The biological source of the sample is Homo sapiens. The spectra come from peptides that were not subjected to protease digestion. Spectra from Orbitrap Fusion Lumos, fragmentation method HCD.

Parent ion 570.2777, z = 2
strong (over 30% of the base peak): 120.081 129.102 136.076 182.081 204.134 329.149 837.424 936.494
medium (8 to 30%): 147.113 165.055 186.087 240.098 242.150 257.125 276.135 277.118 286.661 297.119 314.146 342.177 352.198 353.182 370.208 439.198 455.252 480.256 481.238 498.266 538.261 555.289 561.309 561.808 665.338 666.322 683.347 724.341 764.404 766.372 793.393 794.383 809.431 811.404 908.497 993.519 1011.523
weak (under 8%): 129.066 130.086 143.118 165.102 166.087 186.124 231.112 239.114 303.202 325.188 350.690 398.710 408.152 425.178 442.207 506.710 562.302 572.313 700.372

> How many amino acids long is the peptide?
9 residues in total.

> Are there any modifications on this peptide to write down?
None to report.

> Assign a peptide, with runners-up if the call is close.
1. QQLQGQQFY [99%]

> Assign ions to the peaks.
immonium F at 120.081 | immonium Y at 136.076 | y1 at 182.081 | QG internal at 186.087 | b2-H2O at 239.114 | b2-NH3 at 240.098 | QL internal at 242.150 | b2 at 257.125 | QF internal at 276.135 | QGQ internal at 314.146 | y2 at 329.149 | b3-H2O at 352.198 | b3-NH3 at 353.182 | b3 at 370.208 | y3-H2O at 439.198 | QGQQ internal at 442.207 | b4-H2O at 480.256 | b4-NH3 at 481.238 | b4 at 498.266 | b5-NH3 at 538.261 | b5 at 555.289 | b6-H2O at 665.338 | b6-NH3 at 666.322 | b6 at 683.347 | b7-H2O at 793.393 | b7-NH3 at 794.383 | b7 at 811.404

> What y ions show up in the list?
y1 and y2.

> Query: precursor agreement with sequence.
The calculated value is m/z 570.2776, and the resulting error is +0.1 ppm.

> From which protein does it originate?
Zyxin (ZYX, Q15942), residues 417 to 425.